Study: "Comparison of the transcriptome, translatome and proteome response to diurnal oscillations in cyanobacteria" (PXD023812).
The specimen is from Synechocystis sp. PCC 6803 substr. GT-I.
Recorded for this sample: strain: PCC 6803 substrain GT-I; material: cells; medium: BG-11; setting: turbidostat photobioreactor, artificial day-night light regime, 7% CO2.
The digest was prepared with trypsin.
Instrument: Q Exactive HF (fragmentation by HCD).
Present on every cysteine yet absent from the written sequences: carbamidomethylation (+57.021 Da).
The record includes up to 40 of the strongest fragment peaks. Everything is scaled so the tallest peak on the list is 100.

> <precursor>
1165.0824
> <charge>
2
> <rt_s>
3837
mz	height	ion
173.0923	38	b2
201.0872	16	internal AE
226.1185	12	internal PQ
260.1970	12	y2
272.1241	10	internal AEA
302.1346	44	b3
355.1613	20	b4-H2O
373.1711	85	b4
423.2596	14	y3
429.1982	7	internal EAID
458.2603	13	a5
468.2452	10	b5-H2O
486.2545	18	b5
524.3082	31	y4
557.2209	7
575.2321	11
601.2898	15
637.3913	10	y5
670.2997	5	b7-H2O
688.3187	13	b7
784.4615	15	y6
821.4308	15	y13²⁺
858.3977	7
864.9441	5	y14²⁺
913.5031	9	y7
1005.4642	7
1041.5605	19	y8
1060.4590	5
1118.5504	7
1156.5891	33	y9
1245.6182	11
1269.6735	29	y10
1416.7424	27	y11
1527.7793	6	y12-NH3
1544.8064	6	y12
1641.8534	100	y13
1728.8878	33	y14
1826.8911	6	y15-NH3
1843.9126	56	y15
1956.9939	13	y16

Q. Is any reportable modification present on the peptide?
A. No modification to report.

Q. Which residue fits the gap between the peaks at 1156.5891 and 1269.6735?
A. Peak-to-peak difference 113.0844; matches leucine or isoleucine (L/I), residue mass 113.0841.

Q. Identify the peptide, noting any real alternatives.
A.
  TAEAIDSPQFLDQEFITYIK, 99%

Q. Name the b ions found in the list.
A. b2, b3, b4, b5 and b7.

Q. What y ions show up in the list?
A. y2, y3, y4, y5, y6, y7, y8, y9, y10, y11, y12, y13, y14, y15 and y16.

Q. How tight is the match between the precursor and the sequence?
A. Using the theoretical m/z of 1165.0835, one obtains an error of -1.0 ppm.

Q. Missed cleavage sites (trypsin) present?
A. No site was missed.